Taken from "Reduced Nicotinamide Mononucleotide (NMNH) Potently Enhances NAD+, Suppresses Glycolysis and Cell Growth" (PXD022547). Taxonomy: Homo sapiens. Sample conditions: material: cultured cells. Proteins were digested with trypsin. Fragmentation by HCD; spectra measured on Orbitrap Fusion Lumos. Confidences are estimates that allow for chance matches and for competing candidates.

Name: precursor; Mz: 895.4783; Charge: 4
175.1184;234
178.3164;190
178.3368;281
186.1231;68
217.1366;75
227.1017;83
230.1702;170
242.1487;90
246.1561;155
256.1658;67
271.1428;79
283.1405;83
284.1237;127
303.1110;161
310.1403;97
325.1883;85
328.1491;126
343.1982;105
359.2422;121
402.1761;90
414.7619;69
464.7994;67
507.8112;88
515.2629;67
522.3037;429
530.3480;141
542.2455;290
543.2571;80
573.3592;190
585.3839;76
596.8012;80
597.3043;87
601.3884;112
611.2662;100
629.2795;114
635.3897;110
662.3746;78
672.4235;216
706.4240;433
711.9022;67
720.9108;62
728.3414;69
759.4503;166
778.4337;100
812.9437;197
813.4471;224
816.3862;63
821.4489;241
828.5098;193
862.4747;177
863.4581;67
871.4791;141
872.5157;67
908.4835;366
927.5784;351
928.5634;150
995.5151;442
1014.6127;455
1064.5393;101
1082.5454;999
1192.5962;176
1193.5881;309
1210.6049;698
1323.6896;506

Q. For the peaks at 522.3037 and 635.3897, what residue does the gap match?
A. Observed difference: 113.0860. Matching residue: leucine or isoleucine (L/I). Residue mass: 113.0841.

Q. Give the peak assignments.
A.
175.1184	y1
227.1017	internal PE
230.1702	cleaved tag
242.1487	internal LQ
246.1561	y2
256.1658	b3
303.1110	internal MGN
310.1403	internal PET-H2O
325.1883	b4-H2O
328.1491	internal PET
343.1982	b4
359.2422	y3
414.7619	b7(2+)
507.8112	b9(2+)
522.3037	y4
542.2455	internal PETVD
573.3592	internal SAGK[TMT6plex]
596.8012	y11-H2O(2+)
597.3043	y11-H2O(2+) 13C
601.3884	internal GK[TMT6plex]VS
629.2795	internal PETVDS
635.3897	y5
662.3746	b12-H2O(2+)
706.4240	y6
720.9108	b13(2+)
778.4337	b14(2+)
812.9437	b15-H2O(2+)
813.4471	b15-H2O(2+) 13C
821.4489	y7
828.5098	b7
862.4747	b16-H2O(2+)
871.4791	b16(2+)
908.4835	y8
927.5784	b8
995.5151	y9
1014.6127	b9
1064.5393	y10-H2O
1082.5454	y10
1192.5962	y11-H2O
1193.5881	y11-NH3
1210.6049	y11
1323.6896	y12

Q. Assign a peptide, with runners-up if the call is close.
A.
1. AALSAGK[TMT6plex]VSPETVDSVIMGNVLQSSSDAIYLAR 99%

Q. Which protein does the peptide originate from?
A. 3-ketoacyl-CoA thiolase, mitochondrial (ACAA2, P42765), residues 39 to 71.